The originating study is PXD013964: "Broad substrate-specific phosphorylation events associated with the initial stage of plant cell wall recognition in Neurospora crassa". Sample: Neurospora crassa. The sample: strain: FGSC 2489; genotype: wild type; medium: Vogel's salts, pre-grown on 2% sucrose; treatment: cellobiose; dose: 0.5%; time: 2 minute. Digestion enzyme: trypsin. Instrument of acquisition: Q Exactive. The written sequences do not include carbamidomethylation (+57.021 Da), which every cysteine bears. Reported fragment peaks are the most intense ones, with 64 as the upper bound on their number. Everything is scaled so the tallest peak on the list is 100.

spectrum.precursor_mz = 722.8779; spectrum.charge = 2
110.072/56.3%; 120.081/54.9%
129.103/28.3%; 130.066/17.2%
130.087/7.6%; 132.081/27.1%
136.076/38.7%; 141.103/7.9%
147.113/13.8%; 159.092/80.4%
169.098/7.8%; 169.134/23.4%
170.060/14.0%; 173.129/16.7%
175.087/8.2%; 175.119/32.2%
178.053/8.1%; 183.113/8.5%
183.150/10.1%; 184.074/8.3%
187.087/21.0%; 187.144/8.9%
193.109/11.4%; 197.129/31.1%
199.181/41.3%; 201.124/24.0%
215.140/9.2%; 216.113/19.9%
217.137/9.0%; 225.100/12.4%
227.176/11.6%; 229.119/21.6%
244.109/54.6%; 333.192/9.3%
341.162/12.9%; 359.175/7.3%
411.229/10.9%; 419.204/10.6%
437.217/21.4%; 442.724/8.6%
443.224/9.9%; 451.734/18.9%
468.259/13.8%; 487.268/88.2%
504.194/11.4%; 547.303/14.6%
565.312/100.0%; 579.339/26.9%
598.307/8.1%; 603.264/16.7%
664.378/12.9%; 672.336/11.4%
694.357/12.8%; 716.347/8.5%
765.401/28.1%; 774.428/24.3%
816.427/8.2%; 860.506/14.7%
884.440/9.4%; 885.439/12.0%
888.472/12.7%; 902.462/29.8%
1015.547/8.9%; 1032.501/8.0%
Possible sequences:
1. IIWESSIEPGWK (prob. 0.99)
Modified residues: none
Chemical formula: C69H101N15O19
Calculated mass: 1443.7398 Da
Protein's organism: Neurospora crassa
Precursor neutral mass: 1443.741 Da
Residues the ladder does not order: E4-S5, S6-E8, P9-G10
Peaks accounted for: 129.10 [y1-H2O] | 130.09 [y1-NH3] | 147.11 [y1] | 159.09 [imm W] | 199.18 [a2] | 227.18 [b2] | 333.19 [y2] | 341.16 [internal PGW] | 443.22 [y8-H2O++] | 487.27 [y4] | 816.43 [y7] | 1032.50 [y9]